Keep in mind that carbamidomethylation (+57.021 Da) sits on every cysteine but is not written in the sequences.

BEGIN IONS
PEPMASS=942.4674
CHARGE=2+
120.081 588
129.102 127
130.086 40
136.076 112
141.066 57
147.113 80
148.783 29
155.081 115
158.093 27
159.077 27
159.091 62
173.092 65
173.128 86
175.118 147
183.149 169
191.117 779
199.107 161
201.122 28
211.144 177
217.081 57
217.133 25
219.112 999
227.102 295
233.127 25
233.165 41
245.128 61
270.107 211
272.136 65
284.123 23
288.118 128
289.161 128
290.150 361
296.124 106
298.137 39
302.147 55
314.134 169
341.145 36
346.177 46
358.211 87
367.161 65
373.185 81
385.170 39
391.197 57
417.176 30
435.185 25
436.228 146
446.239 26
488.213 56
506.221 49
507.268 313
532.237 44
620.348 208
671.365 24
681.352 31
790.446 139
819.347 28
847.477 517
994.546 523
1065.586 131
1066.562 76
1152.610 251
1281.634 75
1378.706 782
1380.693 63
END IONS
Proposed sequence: AFATDPESAFGGIIAFNR
ID confidence: 99%
Calculated mass: 1882.9214 Da; Precursor mass error: -0.6 ppm; Explained intensity: 82%; Backbone bonds with an ion: 14 of 17; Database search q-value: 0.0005; Observed mass: 1882.920 Da
Peak labels: 175.118 y(1), 289.161 y(2), 436.228 y(3), 507.268 y(4), 620.348 y(5), 790.446 y(7), 847.477 y(8), 994.546 y(9), 1065.586 y(10), 1152.610 y(11), 1378.706 y(13), 219.112 b(2), 290.150 b(3), 391.197 b(4), 506.221 b(5), 819.347 b(8), 158.093 y(1)-NH3, 681.352 y(13)-NH3²⁺, 272.136 b(3)-H2O, 373.185 b(4)-H2O, 488.213 b(5)-H2O, 191.117 a(2), 141.066 internal-SA-H2O, 155.081 internal-AT-H2O, 159.077 internal-SA, 173.092 internal-AT, 199.107 internal-PE-CO, 217.081 internal-TD, 227.102 internal-PE, 270.107 internal-ATD-H2O, 288.118 internal-ATD, 296.124 internal-TDP-H2O, 314.134 internal-TDP, 385.170 internal-ATDP, 435.185 internal-FATD, 446.239 internal-IAFN, 532.237 internal-PESAF, 120.081 F immonium

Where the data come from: Cleavage enzyme: trypsin. Instrument for these spectra: Q Exactive. These are deconvoluted peaks, so an ion of higher charge, the precursor included, can appear at its 1+ m/z.